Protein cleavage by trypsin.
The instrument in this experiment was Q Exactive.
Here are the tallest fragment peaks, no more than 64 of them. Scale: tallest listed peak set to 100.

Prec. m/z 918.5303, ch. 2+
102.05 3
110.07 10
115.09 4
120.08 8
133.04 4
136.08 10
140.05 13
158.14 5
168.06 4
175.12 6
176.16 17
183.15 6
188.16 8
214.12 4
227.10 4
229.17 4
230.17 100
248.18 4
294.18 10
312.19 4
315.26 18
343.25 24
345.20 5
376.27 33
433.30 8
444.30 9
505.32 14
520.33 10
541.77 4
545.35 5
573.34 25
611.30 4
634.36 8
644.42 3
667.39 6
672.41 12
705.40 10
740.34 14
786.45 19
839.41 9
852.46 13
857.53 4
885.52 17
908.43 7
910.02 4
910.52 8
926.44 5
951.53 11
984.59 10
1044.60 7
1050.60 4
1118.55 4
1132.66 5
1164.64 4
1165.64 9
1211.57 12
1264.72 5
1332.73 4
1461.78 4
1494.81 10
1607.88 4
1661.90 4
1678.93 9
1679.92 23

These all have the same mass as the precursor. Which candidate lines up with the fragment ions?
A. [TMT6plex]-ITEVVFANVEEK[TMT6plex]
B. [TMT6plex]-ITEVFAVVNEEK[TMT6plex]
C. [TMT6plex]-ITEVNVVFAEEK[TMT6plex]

Candidate C: [TMT6plex]-ITEVNVVFAEEK[TMT6plex]. Per candidate, the matched b and y ions number 8 for A, 8 for B and 15 for C.

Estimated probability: 0.99
Peak assignments:
E immonium 102.05
F immonium 120.08
intact tag 230.17
a1 315.26
b1 343.25
y1 376.27
b2 444.30
y2 505.32
a3 545.35
b3 573.34
y3 634.36
a4 644.42
b4 672.41
y4 705.40
b5 786.45
y5 852.46
a6 857.53
b6 885.52
y6 951.53
b7 984.59
y7 1050.60
y8 1164.64